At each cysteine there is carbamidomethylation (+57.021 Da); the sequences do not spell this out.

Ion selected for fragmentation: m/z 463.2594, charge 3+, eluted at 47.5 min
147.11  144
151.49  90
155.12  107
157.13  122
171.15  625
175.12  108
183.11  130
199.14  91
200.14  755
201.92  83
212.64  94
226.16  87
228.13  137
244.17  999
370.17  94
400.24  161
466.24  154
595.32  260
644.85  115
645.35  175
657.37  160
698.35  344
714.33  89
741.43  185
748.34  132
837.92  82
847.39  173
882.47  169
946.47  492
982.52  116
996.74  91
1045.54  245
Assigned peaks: 147.11 is y_1; 171.15 is a_2; 199.14 is b_2; 226.16 is y_2-H2O; 244.17 is y_2; 595.32 is y_10^2; 644.85 is y_11^2; 645.35 is y_11^2 13C; 882.47 is b_8-CH4SO; 946.47 is b_8; 1045.54 is b_9
Possible sequences:
- VVM[+15.9949]ELRSDVVPK: 0.99
PTMs: oxidation on M3 | Formula: C60H106N16O19S | Monoisotopic mass: 1386.7541 Da | Precursor mass error: +1.6 ppm | Cleavages seen: 6 of 11 | Residues the ladder does not order: M3-D8

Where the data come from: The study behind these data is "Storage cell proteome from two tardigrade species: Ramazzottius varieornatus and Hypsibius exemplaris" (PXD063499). Organisms in this study: Ramazzottius varieornatus and Hypsibius exemplaris. Experimental condition: material: storage cells; treatment: starved 48 h. The enzyme used for digestion was trypsin. Fragmentation by HCD; spectra measured on Orbitrap Exploris 480.